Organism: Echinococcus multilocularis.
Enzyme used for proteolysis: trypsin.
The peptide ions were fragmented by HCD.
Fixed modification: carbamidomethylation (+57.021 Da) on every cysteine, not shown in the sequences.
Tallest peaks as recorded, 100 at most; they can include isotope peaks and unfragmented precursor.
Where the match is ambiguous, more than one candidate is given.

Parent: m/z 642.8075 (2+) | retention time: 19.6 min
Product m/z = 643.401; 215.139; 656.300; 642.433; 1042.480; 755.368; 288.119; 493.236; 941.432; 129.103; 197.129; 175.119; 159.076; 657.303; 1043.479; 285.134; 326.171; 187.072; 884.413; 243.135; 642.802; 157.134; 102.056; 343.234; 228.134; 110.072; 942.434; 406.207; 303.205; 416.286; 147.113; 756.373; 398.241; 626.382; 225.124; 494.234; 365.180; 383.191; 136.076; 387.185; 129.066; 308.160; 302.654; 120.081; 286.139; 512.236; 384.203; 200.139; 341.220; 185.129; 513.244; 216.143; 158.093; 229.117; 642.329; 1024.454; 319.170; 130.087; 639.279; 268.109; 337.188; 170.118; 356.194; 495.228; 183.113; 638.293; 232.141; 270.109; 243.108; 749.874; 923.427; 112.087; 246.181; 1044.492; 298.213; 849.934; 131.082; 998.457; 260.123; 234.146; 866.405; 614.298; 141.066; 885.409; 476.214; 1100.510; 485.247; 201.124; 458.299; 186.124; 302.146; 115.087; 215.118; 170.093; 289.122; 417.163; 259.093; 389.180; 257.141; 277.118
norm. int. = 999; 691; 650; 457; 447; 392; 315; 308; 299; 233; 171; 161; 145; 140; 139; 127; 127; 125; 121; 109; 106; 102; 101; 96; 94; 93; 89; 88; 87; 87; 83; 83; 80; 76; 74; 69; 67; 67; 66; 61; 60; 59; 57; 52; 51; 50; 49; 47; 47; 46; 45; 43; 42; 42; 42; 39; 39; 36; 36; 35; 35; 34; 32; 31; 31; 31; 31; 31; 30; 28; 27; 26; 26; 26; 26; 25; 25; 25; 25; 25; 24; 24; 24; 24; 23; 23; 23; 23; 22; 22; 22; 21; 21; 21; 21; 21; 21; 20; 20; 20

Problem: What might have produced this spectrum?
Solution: EITGEVYSSSGR (near certain, 99%)

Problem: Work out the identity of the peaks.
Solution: 215.139 is a2; 656.300 is y6; 1042.480 is y10; 755.368 is y7; 288.119 is internal TGE; 493.236 is y5; 941.432 is y9; 175.119 is y1; 159.076 is internal TG; 657.303 is y6 iso1; 1043.479 is y10 iso1; 326.171 is b3-H2O; 187.072 is internal GE; 884.413 is y8; 243.135 is b2; 102.056 is a1; 942.434 is y9 iso1; 406.207 is y4; 756.373 is y7 iso1; 225.124 is b2-H2O; 383.191 is b4-H2O; 136.076 is Imm-Y; 387.185 is internal TGEV; 286.139 is internal GEV; 512.236 is b5-H2O; 216.143 is a2 iso1; 158.093 is y1-NH3; 229.117 is internal EV; 319.170 is y3; 639.279 is y6-NH3; 638.293 is y6-H2O; 232.141 is y2; 270.109 is internal TGE-H2O; 923.427 is y9-H2O; 112.087 is Imm-R-NH3; 131.082 is internal TG-CO; 866.405 is y8-H2O; 141.066 is internal TG-H2O; 885.409 is y8 iso1; 476.214 is y5-NH3; 201.124 is internal EV-CO; 302.146 is y3-NH3; 289.122 is internal TGE iso1; 389.180 is y4-NH3

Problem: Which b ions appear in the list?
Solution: b2.